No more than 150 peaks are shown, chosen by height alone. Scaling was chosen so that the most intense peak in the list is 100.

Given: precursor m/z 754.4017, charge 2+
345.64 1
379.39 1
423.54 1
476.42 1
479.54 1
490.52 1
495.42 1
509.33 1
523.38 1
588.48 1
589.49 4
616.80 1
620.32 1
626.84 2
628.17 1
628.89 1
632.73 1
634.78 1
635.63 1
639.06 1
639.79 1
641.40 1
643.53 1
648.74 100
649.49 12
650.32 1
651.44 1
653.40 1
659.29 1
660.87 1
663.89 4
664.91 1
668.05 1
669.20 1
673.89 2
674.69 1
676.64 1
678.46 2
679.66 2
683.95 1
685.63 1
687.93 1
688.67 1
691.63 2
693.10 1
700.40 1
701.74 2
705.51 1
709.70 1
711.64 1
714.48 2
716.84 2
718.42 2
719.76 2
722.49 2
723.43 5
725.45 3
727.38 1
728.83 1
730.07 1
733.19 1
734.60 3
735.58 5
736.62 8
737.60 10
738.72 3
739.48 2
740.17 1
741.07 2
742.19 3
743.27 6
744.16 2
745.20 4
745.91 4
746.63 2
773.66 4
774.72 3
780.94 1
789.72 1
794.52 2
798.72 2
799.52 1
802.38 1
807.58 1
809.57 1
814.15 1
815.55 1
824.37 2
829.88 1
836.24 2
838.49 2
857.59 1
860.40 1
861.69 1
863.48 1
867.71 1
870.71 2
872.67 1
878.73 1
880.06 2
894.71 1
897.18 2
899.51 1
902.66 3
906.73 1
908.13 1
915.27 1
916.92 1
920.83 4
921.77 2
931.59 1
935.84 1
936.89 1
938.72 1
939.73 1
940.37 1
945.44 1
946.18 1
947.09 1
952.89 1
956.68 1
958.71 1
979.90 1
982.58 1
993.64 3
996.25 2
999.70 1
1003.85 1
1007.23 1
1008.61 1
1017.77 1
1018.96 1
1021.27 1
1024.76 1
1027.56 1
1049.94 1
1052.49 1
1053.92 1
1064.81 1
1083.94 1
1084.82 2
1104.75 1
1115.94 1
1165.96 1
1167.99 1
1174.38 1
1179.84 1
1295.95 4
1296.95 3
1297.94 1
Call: VIPDYFPSIFGPR 0.90
Mods: none; Intensity explained: 36%; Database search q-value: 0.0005
Matched peaks:
| m/z | ion |
|---|---|
| 589.49 | y5 |
| 648.74 | y11++ |
| 735.58 | b6 |
| 773.66 | y7 |
| 774.72 | y7 isotope |
| 920.83 | y8 |
| 921.77 | y8 isotope |
| 1295.95 | y11 |
| 1296.95 | y11 isotope |

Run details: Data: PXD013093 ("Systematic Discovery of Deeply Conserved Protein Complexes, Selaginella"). The specimen is from Selaginella moellendorffii. Recorded for this sample: run type: fraction series; material: green tissue; extract: native protein extract, size exclusion chromatography; fraction: SEC fraction 06. Proteins were digested with trypsin. Instrument = Orbitrap Fusion Lumos. Fragment masses are of low resolution, good to about 0.5 m/z.